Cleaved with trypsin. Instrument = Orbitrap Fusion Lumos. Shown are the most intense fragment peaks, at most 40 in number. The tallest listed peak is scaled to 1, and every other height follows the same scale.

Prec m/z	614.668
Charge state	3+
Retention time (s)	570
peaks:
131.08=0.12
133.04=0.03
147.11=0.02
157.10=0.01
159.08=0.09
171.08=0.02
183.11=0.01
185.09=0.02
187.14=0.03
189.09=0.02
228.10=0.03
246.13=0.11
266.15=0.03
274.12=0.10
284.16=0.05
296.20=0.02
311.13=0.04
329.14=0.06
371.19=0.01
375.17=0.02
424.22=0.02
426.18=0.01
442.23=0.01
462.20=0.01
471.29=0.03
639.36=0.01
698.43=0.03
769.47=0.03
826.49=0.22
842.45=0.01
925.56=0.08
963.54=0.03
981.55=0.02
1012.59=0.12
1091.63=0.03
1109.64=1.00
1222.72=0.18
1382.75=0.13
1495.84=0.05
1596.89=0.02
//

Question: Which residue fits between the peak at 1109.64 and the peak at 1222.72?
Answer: The gap equals 113.08 and corresponds to leucine or isoleucine (L/I), which has a residue mass of 113.08.

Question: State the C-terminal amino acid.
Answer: It is lysine (K).

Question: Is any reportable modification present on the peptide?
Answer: Yes, the peptide bears carbamidomethylation on C6.

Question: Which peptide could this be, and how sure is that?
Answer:
1. SASTLC(cam)LPSVGAARPQVK (99%)

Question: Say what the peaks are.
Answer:
* 131.08 = a2
* 133.04 = imm(C(cam))
* 147.11 = y1
* 157.10 = internal VG
* 159.08 = b2
* 171.08 = internal ST-18
* 185.09 = internal PS
* 189.09 = internal ST
* 228.10 = b3-18
* 246.13 = internal LC(cam)-28
* 266.15 = internal PSV-18
* 274.12 = internal LC(cam)
* 284.16 = internal PSV
* 329.14 = b4-18
* 375.17 = internal TLC(cam)
* 442.23 = b5-18
* 462.20 = internal STLC(cam)
* 471.29 = y4
* 698.43 = y6
* 769.47 = y7
* 826.49 = y8
* 925.56 = y9
* 1012.59 = y10
* 1091.63 = y11-18
* 1109.64 = y11
* 1222.72 = y12
* 1382.75 = y13
* 1495.84 = y14
* 1596.89 = y15

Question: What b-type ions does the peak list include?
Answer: b2.

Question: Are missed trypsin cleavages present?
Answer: None were missed.